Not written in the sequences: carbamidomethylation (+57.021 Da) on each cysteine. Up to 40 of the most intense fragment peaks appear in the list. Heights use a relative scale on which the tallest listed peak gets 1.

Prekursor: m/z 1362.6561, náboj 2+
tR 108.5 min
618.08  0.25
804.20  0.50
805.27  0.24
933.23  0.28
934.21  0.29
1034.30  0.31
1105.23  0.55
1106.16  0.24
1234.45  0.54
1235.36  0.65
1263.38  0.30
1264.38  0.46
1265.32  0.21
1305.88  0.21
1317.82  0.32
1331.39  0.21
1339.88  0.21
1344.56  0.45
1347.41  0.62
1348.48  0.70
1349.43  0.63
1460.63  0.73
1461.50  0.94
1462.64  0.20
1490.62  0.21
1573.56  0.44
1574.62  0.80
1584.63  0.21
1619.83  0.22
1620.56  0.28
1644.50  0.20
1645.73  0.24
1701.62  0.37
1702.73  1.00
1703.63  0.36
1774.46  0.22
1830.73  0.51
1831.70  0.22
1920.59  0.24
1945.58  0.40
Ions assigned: nothing assigned
Candidate sequences: not identified

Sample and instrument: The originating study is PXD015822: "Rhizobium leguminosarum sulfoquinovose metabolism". Biological source: Rhizobium cf. leguminosarum. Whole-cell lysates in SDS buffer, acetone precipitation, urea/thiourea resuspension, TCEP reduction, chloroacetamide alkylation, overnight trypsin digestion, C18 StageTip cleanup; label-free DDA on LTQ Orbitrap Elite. Sample conditions: material: whole cell lysate; treatment: sulfoquinovose. Cleaved with trypsin. Note that the data were acquired on LTQ Orbitrap Elite with CID fragmentation. MS2 resolution: low (0.5 m/z tolerance).